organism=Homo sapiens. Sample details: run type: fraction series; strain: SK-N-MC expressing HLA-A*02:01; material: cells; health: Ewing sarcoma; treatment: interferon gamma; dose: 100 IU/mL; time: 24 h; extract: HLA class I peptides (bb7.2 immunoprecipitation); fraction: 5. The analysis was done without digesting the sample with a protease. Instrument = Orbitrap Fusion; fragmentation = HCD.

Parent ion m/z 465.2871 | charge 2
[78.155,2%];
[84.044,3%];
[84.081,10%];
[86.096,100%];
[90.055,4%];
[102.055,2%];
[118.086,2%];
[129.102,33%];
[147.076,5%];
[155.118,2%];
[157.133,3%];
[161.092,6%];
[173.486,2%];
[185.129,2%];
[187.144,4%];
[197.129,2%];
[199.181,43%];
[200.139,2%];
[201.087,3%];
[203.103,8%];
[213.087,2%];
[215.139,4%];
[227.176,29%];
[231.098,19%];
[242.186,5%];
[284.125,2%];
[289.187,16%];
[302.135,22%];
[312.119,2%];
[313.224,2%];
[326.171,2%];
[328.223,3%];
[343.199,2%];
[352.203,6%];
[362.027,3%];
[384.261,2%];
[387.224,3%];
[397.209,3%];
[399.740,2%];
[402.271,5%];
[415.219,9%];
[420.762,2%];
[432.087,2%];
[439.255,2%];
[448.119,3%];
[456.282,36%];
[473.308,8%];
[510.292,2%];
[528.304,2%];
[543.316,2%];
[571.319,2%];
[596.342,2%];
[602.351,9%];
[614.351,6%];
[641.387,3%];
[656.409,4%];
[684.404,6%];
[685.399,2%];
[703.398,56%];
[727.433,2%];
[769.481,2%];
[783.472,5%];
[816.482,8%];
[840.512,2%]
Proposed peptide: ILTEAIKAA
How sure: almost certain, 99%
Other candidates: none
Mods: none
Molecular formula: C42H76N10O13
Theoretical neutral mass: 928.5593 Da
Intensity explained: 83%
Bond coverage: 8 of 8
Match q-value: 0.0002
From protein: Ribonucleases P/MRP protein subunit POP1 (POP1, Q99575)
Species: Homo sapiens
Observed mass: 928.560 Da
Residues whose order the peaks leave open: none
Fragment ions:
- y(1), 90.055
- y(2), 161.092
- y(3), 289.187
- y(4), 402.271
- y(5), 473.308
- y(6), 602.351
- y(7), 703.398
- y(7)++, 352.203
- y(8), 816.482
- b(2), 227.176
- b(3), 328.223
- b(5), 528.304
- b(6), 641.387
- b(7), 769.481
- b(8), 840.512
- b(8)++, 420.762
- y(4)-H2O, 384.261
- y(7)-H2O++, 343.199
- y(8)-H2O++, 399.740
- b(4)-H2O, 439.255
- b(5)-H2O, 510.292
- a(2), 199.181
- precursor-H2O++, 456.282
- internal AI-CO, 157.133
- internal AI, 185.129
- internal LT-CO, 187.144
- internal LT-H2O, 197.129
- internal KA, 200.139
- internal EA, 201.087
- internal TE-CO, 203.103
- internal TE-H2O, 213.087
- internal LT, 215.139
- internal TE, 231.098
- internal IK, 242.186
- internal TEA-H2O, 284.125
- internal TEA, 302.135
- internal AIK, 313.224
- internal LTEA, 415.219
- Imm-E-H2O, 84.044
- Imm-K-NH3, 84.081
- Imm-L/I, 86.096
- Imm-E, 102.055